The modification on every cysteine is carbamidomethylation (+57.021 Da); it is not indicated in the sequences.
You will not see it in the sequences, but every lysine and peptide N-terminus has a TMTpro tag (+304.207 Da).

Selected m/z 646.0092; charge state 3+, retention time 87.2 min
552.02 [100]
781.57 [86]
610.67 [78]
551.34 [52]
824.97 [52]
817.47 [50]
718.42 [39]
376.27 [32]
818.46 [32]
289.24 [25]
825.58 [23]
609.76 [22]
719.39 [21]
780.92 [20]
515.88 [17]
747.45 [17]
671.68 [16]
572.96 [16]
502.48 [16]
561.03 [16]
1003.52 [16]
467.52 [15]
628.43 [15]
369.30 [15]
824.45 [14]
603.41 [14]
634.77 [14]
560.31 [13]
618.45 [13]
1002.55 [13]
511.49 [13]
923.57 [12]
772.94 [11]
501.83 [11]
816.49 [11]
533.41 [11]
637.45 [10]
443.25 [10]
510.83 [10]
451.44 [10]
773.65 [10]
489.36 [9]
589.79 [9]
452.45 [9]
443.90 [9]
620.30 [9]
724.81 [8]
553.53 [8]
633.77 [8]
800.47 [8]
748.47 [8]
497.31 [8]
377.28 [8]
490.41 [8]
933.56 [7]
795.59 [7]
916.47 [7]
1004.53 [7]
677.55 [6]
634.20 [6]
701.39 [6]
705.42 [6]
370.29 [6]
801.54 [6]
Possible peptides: {"IAEEWSVVDNLSGGR": "firm"}
Formula: C78[13C]7H135N21[15N]2O28 | Theoretical neutral mass: 1935.0022 Da | Cleavages seen: 9 of 14 | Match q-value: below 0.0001 | From protein: Non-ribosomal peptide synthetase (KY5_0910, A0A291Q341) | Residues: 93-107 | Taxon: Streptomyces formicae | Measured neutral mass: 1935.006 Da | Residues the ladder does not order: I1-E3, N10-L11, G13-R15
Assigned peaks:
552.02 [100] "unknown"
781.57 [86] "unknown"
610.67 [78] "unknown"
551.34 [52] "b7-H2O^2"
824.97 [52] "unknown"
817.47 [50] "y8"
718.42 [39] "y7"
376.27 [32] "y4"
818.46 [32] "y8 isotope"
289.24 [25] "y3"
825.58 [23] "unknown"
609.76 [22] "unknown"
719.39 [21] "y7 isotope"
780.92 [20] "b11^2"
515.88 [17] "unknown"
747.45 [17] "b4"
671.68 [16] "unknown"
572.96 [16] "unknown"
502.48 [16] "y10^2"
561.03 [16] "unknown"
1003.52 [16] "y10"
467.52 [15] "unknown"
628.43 [15] "unknown"
369.30 [15] "unknown"
824.45 [14] "b12^2"
603.41 [14] "y6"
634.77 [14] "unknown"
560.31 [13] "b7^2"
618.45 [13] "b3"
1002.55 [13] "b6-H2O"
511.49 [13] "unknown"
923.57 [12] "unknown"
772.94 [11] "unknown"
501.83 [11] "unknown"
816.49 [11] "unknown"
533.41 [11] "unknown"
637.45 [10] "unknown"
443.25 [10] "unknown"
510.83 [10] "unknown"
451.44 [10] "unknown"
773.65 [10] "unknown"
489.36 [9] "y5 or b2"
589.79 [9] "unknown"
452.45 [9] "unknown"
443.90 [9] "unknown"
620.30 [9] "unknown"
724.81 [8] "y13^2 or b10^2"
553.53 [8] "unknown"
633.77 [8] "unknown"
800.47 [8] "y8-NH3"
748.47 [8] "b4 isotope"
497.31 [8] "unknown"
377.28 [8] "y4 isotope"
490.41 [8] "unknown"
933.56 [7] "b5"
795.59 [7] "unknown"
916.47 [7] "y9"
1004.53 [7] "y10 isotope"
677.55 [6] "unknown"
634.20 [6] "unknown"
701.39 [6] "y7-NH3"
705.42 [6] "unknown"
370.29 [6] "unknown"
801.54 [6] "unknown"

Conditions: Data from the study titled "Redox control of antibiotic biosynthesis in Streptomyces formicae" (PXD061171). The sample originates from Streptomyces formicae. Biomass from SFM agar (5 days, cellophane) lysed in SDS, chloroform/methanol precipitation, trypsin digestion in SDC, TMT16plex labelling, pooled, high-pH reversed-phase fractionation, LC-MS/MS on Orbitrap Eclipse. Recorded for this sample: material: whole-cell biomass; medium: SFM agar; time: 5 days growth. The sample was digested using trypsin. Precursors were fragmented using CID; instrument: Orbitrap Eclipse. Expect fragment mass errors of up to 0.5 m/z.